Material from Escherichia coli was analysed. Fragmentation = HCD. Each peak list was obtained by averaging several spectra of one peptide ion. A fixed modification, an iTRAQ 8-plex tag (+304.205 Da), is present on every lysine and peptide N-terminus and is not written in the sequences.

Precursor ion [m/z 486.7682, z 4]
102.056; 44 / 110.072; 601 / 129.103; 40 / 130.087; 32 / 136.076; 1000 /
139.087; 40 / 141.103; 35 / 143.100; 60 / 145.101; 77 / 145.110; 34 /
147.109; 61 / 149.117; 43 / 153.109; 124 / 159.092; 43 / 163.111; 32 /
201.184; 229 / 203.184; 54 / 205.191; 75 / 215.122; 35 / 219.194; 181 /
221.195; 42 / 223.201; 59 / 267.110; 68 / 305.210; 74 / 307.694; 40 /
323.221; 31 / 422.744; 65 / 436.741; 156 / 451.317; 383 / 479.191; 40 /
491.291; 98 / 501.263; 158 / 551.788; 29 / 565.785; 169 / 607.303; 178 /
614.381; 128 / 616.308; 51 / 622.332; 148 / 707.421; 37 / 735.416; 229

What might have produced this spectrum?
WMLHEETVYK
Probability: 0.99

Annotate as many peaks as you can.
E immonium (102.06); H immonium (110.07); Y immonium (136.08); W immonium (159.09); internal-HE (267.11); whole tag (305.21); y2++ (307.69); b4++ (436.74); y1 (451.32); b1 (491.29); b5++ (501.26); b6++ (565.79); b7-H2O++ (607.30); y2 (614.38); b7++ (616.31); b2 (622.33); a3 (707.42); b3 (735.42)

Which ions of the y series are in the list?
y1 and y2.